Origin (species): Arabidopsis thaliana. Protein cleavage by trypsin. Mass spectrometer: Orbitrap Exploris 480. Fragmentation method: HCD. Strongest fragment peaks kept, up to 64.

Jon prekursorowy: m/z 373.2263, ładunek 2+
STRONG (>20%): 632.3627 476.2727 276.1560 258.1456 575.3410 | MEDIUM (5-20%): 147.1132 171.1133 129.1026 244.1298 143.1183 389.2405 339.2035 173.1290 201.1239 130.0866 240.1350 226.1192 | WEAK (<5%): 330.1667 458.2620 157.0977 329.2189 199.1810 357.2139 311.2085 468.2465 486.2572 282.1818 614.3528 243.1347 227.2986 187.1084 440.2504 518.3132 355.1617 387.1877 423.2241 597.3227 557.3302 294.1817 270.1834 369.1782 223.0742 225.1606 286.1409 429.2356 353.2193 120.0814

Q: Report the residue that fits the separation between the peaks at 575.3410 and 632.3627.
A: The gap equals 57.0217 and corresponds to glycine (G), which has a residue mass of 57.0215.

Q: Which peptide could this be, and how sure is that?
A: LGVSIEK (prob. 99%)

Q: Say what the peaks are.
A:
y1-H2O	129.1026
y1-NH3	130.0866
a2	143.1183
y1	147.1132
GV internal	157.0977
b2	171.1133
SI-CO internal	173.1290
VS internal	187.1084
SI internal	201.1239
GVS-H2O internal	226.1192
IE internal	243.1347
GVS internal	244.1298
y2-H2O	258.1456
b3	270.1834
y2	276.1560
a4	329.2189
SIE internal	330.1667
b4-H2O	339.2035
b4	357.2139
y3	389.2405
VSIE internal	429.2356
y4-H2O	458.2620
y4	476.2727
y5-H2O	557.3302
y5	575.3410
y6-H2O	614.3528
y6	632.3627

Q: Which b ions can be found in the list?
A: b2, b3 and b4.

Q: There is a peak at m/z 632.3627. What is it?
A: m/z 632.3627 is labelled y6, which refers to the last 6 residues (GVSIEK), charge 1+.